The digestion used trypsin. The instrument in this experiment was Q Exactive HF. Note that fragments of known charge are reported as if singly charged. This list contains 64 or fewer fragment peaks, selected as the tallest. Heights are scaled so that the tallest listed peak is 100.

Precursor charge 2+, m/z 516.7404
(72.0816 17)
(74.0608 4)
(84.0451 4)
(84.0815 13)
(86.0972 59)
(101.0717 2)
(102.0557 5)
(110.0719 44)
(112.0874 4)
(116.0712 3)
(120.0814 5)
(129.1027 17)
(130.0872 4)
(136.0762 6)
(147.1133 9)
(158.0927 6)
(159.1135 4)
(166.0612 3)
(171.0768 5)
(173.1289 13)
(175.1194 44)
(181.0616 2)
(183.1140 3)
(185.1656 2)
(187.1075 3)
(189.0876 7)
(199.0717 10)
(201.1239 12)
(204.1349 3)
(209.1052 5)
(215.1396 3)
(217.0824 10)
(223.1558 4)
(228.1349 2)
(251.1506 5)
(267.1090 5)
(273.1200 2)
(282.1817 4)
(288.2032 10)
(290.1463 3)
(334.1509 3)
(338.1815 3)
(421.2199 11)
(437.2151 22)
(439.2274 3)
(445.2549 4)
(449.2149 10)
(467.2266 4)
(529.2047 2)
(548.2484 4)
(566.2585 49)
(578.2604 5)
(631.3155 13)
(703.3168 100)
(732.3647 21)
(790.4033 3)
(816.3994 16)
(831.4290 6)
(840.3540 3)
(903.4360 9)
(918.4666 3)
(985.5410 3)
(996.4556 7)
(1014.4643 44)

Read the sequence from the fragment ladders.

In neutral form, the 2+ precursor at m/z 516.7404 has a mass of 1031.466 Da.

Starting from water plus a proton (19.018), the y series reads from the C-terminus:
y1 175.1194: +156.1016 = R
y2 290.1463: +115.0269 = D
y3 437.2151: +147.0688 = F
y4 566.2585: +129.0434 = E
y5 703.3168: +137.0583 = H
y6 816.3994: +113.0826 = L/I
y7 903.4360: +87.0366 = S
Subtracting the last y ion from MH+: 129.04 = E

b series from the N-terminal end, starting value H+ (1.007):
b2 217.0824: +216.0751 = a gap that could be D + T, or E + S
b4 467.2266: +250.1442 = a gap that could be H + L/I

The sequence assigned to this spectrum is ESLHEFDR, and its computed mass is 1031.467 Da. The steps do not tell L from I, so the letters chosen there are not shown by the ladders.

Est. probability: 0.99
Assignments: 84.05 is Imm-E-H2O; 86.10 is Imm-L/I; 102.06 is a1; 110.07 is Imm-H; 112.09 is Imm-R-NH3; 120.08 is Imm-F; 158.09 is y1-NH3; 173.13 is SL-CO internal; 175.12 is y1; 183.11 is SL-H2O internal; 189.09 is a2; 199.07 is b2-H2O; 201.12 is SL internal; 217.08 is b2; 223.16 is LH-CO internal; 251.15 is LH internal; 267.11 is HE internal; 273.12 is y2-NH3; 290.15 is y2; 338.18 is SLH internal; 437.22 is y3; 449.21 is b4-H2O; 467.23 is b4; 529.20 is HEFD internal; 548.25 is y4-H2O; 566.26 is y4; 578.26 is b5-H2O; 703.32 is y5; 816.40 is y6; 840.35 is b7-H2O; 903.44 is y7